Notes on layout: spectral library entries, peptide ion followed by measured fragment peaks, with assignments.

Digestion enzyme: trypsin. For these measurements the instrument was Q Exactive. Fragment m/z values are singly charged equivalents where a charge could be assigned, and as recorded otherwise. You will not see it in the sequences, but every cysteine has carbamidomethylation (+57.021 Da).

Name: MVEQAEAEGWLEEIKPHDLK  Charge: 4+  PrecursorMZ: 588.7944
mass=1664.848;height=16 "y14"
mass=1465.773;height=26
mass=1221.677;height=55 "y10"
mass=1108.594;height=17 "y9"
mass=1108.586;height=23
mass=793.412;height=16
mass=737.424;height=22 "y6"
mass=732.895;height=22 "y12²⁺"
mass=609.332;height=80 "y5"
mass=488.214;height=23 "b4"
mass=260.196;height=48 "y2"
mass=258.106;height=22 "internal EQ"
mass=244.108;height=40 "internal GW"
mass=243.132;height=28 "internal LE"
mass=240.097;height=38 "internal EQ-H2O"
mass=231.115;height=26 "b2"
mass=229.118;height=14 "internal VE"
mass=216.113;height=15 "internal GW-CO"
mass=203.120;height=61 "a2"
mass=201.122;height=21 "internal VE-CO"
mass=201.086;height=41 "internal AE"
mass=200.139;height=16
mass=187.086;height=25
mass=173.092;height=15 "internal AE-CO"
mass=159.091;height=92 "immonium W"
mass=158.100;height=16
mass=157.133;height=15
mass=155.081;height=17
mass=147.112;height=52 "y1"
mass=136.075;height=56
mass=132.081;height=23
mass=130.086;height=30 "y1-NH3"
mass=130.065;height=15
mass=130.049;height=20
mass=129.102;height=85 "y1-H2O"
mass=129.066;height=19
mass=120.080;height=85
mass=110.071;height=41 "immonium H"
mass=104.053;height=24 "immonium M"
mass=102.055;height=100 "immonium E"
Chance of being right: 0.99

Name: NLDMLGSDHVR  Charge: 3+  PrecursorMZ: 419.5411
mass=783.406;height=36 "y7"
mass=670.323;height=100 "y6"
mass=653.295;height=4 "y6-NH3"
mass=652.306;height=5 "y6-H2O"
mass=613.300;height=6 "y5"
mass=526.271;height=5 "y4"
mass=411.244;height=40 "y3"
mass=402.519;height=3
mass=397.146;height=3 "internal GSDH"
mass=384.852;height=7
mass=370.144;height=5
mass=342.144;height=3
mass=322.139;height=7
mass=309.107;height=10
mass=294.143;height=5
mass=274.186;height=12 "y2"
mass=263.639;height=4 "y4²⁺"
mass=247.073;height=22 "internal DM"
mass=245.132;height=4 "internal ML"
mass=229.116;height=3 "internal LD"
mass=229.064;height=3
mass=228.133;height=7 "b2"
mass=219.079;height=36 "internal DM-CO"
mass=217.136;height=13 "internal ML-CO"
mass=211.107;height=5 "b2-NH3"
mass=206.126;height=14 "y3²⁺"
mass=200.138;height=49 "a2"
mass=183.112;height=23
mass=175.118;height=19 "y1"
mass=172.115;height=5
mass=171.076;height=26
mass=155.117;height=16
mass=149.023;height=4
mass=147.112;height=5
mass=141.102;height=9
mass=138.090;height=3
mass=130.086;height=5
mass=120.081;height=8
mass=110.071;height=15 "immonium H"
mass=104.053;height=14 "immonium M"
Chance of being right: 0.99